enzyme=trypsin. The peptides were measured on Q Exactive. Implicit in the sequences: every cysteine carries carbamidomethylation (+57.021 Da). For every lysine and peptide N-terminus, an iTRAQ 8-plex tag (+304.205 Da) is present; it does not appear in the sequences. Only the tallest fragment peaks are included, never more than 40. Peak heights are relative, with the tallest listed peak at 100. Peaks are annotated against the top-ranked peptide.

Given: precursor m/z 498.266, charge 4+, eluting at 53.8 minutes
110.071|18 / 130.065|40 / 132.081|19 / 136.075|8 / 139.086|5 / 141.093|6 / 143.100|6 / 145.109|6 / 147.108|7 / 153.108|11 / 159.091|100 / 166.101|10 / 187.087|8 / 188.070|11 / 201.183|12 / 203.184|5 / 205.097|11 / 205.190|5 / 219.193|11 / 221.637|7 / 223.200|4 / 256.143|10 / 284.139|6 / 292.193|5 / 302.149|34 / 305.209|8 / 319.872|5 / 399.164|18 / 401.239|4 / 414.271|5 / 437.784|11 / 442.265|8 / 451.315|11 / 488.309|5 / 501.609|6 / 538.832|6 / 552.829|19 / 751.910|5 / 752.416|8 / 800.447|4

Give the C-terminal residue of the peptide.
It is tryptophan (W).

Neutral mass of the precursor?
It comes to 1989.035 Da, via (m/z − 1.00728) × 4.

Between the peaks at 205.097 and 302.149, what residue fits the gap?
The separation is 97.052, consistent with proline (P) at residue mass 97.053.

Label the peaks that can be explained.
110.071 -> H immonium | 159.091 -> W immonium | 205.097 -> y1+ | 221.637 -> b1++ | 284.139 -> y2-H2O+ | 292.193 -> b2+++ | 302.149 -> y2+ | 305.209 -> whole tag | 399.164 -> internal-PWD | 401.239 -> b5+++ | 414.271 -> a1+ | 437.784 -> b2++ | 442.265 -> b1+ | 488.309 -> b3++ | 501.609 -> b7+++ | 552.829 -> b4++ | 751.910 -> b7++ | 752.416 -> b7++ isotope

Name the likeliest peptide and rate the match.
HKTEPWDWPW (firm, 99%)